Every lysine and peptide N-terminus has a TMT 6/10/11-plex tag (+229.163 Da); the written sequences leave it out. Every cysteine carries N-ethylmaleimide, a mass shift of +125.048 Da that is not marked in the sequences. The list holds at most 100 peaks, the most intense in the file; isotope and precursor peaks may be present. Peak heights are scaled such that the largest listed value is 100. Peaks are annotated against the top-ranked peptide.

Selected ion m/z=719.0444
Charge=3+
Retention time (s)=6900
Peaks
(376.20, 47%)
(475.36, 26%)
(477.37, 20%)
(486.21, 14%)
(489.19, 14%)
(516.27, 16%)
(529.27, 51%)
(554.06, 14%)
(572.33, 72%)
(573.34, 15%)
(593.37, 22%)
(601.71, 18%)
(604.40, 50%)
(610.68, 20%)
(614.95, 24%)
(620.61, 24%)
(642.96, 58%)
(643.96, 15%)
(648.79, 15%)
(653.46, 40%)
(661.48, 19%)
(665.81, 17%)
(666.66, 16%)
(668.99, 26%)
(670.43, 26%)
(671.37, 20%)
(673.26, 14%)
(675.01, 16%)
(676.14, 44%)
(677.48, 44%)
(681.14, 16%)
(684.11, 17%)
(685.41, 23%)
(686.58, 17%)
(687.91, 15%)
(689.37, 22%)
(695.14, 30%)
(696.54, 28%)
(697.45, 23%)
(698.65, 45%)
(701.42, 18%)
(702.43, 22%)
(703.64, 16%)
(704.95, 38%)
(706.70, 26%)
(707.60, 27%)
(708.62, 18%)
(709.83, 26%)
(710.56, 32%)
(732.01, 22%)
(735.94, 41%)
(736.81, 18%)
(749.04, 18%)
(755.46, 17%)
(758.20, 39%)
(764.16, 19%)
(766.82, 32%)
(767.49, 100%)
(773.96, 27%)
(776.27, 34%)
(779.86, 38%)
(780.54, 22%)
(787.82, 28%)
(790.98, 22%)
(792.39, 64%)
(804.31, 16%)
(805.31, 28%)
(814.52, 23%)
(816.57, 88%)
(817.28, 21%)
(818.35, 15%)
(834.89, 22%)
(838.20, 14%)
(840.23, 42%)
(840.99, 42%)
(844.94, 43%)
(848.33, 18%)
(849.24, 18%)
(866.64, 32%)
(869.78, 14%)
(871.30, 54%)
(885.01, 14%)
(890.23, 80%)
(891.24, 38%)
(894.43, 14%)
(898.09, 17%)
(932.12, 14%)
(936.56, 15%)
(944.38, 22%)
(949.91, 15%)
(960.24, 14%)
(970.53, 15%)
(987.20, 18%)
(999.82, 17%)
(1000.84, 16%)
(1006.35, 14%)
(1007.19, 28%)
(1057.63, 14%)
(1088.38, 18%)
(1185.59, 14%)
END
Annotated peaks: 572.33 y(5), 792.39 b(11)^2+, 642.96 b(8)^2+, 871.30 y(8), 735.94 b(10)^2+, 475.36 y(4), 814.52 y(7), 685.41 y(6), 944.38 b(5), 702.43 b(3), 898.09 y(15)^2+ or b(13)^2+, 573.34 y(5) M+1, 970.53 y(9), 1185.59 b(7), 1057.63 b(6)
Top hit: MLCEILQVGELPNEGR, probability 0.90
Calculated mass: 2154.1016 Da; Intensity explained: 18%; Protein match: Engulfment and cell motility protein 2 (Elmo2, Q8BHL5); Species: Mus musculus; Observed mass: 2154.111 Da; Residues the ladder does not order: M1-C3, E4-I5, N13-R16

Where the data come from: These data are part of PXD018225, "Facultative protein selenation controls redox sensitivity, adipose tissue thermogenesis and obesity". Source species: Mus musculus. Digest: trypsin. The instrument in this experiment was LTQ Orbitrap Velos; ions were fragmented by CID. Fragment masses are of low resolution, good to about 0.5 m/z.